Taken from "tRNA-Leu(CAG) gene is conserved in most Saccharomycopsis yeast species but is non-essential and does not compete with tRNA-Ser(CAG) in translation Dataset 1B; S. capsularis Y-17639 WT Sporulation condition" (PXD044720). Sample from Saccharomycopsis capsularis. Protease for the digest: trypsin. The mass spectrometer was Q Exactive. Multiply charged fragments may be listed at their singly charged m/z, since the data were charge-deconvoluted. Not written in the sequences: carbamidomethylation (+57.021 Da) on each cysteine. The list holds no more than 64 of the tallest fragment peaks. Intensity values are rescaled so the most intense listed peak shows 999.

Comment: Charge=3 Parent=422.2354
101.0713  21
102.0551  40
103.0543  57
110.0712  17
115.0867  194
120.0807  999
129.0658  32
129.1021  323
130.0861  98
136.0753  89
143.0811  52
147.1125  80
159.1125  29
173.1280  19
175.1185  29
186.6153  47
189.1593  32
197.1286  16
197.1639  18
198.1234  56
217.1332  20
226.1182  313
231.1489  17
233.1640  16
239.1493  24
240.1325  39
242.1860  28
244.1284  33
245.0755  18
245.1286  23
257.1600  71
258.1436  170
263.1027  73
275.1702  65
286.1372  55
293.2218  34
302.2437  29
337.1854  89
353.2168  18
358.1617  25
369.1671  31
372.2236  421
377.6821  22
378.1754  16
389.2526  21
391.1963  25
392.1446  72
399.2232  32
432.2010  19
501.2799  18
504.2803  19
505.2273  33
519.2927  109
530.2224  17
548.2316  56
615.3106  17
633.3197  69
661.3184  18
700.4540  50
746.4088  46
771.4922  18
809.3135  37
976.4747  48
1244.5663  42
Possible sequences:
#1 LKFDELFPQK | 0.99
PTMs: none; Chemical formula: C61H93N13O16; Theoretical neutral mass: 1263.6863 Da; Intensity explained: 72%; Bonds covered: 8 of 9; Order taken from the database: L1-K2
Annotated peaks: Imm-F at 120.08, y3 at 372.22, y1-18 at 129.10, internal PQ at 226.12, y2-17 at 258.14, y4 at 519.29, y1-17 at 130.09, y1 at 147.11, internal FD at 263.10, internal FDE at 392.14, y2-18 at 257.16, b5 at 633.32, y2 at 275.17, internal PQ-28 at 198.12, y3^2 at 186.62, b6 at 746.41, Imm-E at 102.06, internal FDEL at 505.23, b4-17^2 at 244.13, b2 at 242.19, internal DEL at 358.16, internal KFD at 391.20, internal FP at 245.13, Imm-Q at 101.07, b3 at 389.25, internal FP-28 at 217.13, b4 at 504.28, y4-18 at 501.28, internal DE at 245.08, b5-18 at 615.31